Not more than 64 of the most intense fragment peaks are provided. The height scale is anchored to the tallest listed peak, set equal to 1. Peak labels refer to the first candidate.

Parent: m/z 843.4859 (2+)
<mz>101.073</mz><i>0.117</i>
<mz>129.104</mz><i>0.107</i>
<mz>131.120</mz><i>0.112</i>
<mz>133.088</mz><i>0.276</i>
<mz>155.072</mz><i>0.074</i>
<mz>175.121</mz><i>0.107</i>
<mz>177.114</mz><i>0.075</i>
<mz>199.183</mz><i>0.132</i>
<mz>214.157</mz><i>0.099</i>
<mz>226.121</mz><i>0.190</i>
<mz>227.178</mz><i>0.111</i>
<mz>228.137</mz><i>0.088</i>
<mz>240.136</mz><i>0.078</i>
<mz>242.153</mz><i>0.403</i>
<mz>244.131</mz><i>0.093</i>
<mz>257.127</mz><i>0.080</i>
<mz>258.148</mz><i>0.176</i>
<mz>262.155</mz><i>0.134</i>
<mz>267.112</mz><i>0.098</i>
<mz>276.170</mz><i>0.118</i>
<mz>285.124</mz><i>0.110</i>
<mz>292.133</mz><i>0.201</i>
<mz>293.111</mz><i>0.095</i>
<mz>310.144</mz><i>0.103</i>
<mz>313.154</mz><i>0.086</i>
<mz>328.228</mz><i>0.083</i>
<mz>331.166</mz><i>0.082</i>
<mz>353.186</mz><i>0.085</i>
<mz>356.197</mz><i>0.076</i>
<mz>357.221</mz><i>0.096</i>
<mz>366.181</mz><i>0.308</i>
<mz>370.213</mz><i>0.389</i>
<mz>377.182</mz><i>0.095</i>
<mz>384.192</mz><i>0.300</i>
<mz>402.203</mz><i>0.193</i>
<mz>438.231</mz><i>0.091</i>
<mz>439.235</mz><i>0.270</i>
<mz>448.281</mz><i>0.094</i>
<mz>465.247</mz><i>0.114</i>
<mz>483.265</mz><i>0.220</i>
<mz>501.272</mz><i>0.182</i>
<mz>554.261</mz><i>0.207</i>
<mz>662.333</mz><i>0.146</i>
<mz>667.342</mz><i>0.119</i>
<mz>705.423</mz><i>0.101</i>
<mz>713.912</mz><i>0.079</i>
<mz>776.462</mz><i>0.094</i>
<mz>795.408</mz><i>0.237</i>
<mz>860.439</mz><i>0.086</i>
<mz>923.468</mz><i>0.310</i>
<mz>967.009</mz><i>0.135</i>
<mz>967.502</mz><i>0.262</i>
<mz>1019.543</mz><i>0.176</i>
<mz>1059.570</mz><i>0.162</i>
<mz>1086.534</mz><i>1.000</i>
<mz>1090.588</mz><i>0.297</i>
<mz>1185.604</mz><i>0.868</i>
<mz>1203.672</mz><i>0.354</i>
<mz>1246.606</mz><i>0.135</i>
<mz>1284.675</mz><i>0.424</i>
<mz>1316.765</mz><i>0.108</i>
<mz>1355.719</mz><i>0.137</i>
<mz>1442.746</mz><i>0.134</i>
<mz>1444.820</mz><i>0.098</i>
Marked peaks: 101.07 -> immonium Q | 129.10 -> y(1)-H2O | 214.16 -> a(2) | 240.14 -> internal-SGL-H2O | 242.15 -> b(2) | 258.15 -> internal-SGL | 353.19 -> b(3)-NH3 | 370.21 -> b(3) | 448.28 -> y(4) | 501.27 -> y(10)-H2O(2+) | 705.42 -> y(7) | 713.91 -> y(14)-H2O(2+) | 776.46 -> y(8) | 1019.54 -> y(10) | 1090.59 -> y(11) | 1203.67 -> y(12) | 1316.77 -> y(13) | 1444.82 -> y(14)
Peptide candidates:
* LQQILADQASGLSLTK - 0.99
Monoisotopic mass: 1684.9359 Da; Share of listed intensity explained: 26%; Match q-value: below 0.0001; Stretches of unproven order: L1-Q2, D7-Q8, S10-L12, S13-K16
Looks chimeric with: GSVSAVVYQQLDYTR, charge 2, m/z 843.44; its peaks: 175.12 -> y(1) | 244.13 -> b(3) | 276.17 -> y(2) | 331.17 -> b(4) | 402.20 -> b(5) | 439.24 -> y(3) | 554.26 -> y(4) | 795.41 -> y(6) | 923.47 -> y(7) | 1086.53 -> y(8) | 1185.60 -> y(9) | 1284.68 -> y(10) | 1355.72 -> y(11) | 1442.75 -> y(12)

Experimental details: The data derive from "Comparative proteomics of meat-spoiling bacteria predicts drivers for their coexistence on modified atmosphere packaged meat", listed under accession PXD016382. Conditions of this sample: material: bacterial cells; medium: meat simulation medium; time: exponential growth phase. The protease used was trypsin. Instrument and fragmentation method: Q Exactive HF-X, HCD.